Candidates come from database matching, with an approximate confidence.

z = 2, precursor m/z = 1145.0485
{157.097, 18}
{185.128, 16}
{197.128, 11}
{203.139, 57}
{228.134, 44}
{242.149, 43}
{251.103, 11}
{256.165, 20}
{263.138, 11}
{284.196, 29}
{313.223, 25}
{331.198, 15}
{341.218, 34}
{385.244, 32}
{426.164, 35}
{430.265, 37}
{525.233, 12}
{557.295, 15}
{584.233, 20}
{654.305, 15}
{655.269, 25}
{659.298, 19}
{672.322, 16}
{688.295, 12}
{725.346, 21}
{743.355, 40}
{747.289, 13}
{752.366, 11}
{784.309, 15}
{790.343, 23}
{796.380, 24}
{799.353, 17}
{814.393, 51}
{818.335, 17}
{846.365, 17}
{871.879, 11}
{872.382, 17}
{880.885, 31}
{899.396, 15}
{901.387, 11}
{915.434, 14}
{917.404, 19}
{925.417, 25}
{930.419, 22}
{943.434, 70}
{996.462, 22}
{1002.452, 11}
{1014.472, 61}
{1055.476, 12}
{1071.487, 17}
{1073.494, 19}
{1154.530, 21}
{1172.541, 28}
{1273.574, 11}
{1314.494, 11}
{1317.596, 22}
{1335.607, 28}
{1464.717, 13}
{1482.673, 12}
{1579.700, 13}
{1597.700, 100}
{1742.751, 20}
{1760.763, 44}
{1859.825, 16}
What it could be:
1. GLLTGDDAAEAGTYFDYVVGALA 99%
Modified residues: none | Chemical formula: C103H153N23O36 | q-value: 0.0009
Matched peaks: {"VG internal": 157.10, "y2-H2O": 185.13, "y2": 203.14, "VGA internal": 228.13, "GAL internal": 242.15, "y3-H2O": 256.17, "YV internal": 263.14, "b3": 284.20, "y4": 331.20, "VGAL internal": 341.22, "b4": 385.24, "YFD internal": 426.16, "y5": 430.27, "FDYV internal": 525.23, "b6": 557.30, "b7-H2O": 654.31, "b7": 672.32, "b8-H2O": 725.35, "b8": 743.36, "b9-H2O": 796.38, "b9": 814.39, "a10": 915.43, "b10-H2O": 925.42, "b10": 943.43, "b11-H2O": 996.46, "b11": 1014.47, "b12": 1071.49, "b13-H2O": 1154.53, "b13": 1172.54, "b14-H2O": 1317.60, "b14": 1335.61, "b15": 1482.67, "b16-H2O": 1579.70, "b16": 1597.70, "b17-H2O": 1742.75, "b17": 1760.76, "b18": 1859.83}

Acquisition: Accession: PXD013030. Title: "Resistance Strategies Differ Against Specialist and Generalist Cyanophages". Conditions of this sample: organism: Synechococcus; treatment: cyanophage infection. Peptides were produced with trypsin as the protease. The peptide ions were fragmented by HCD; the mass spectrometer was Q Exactive.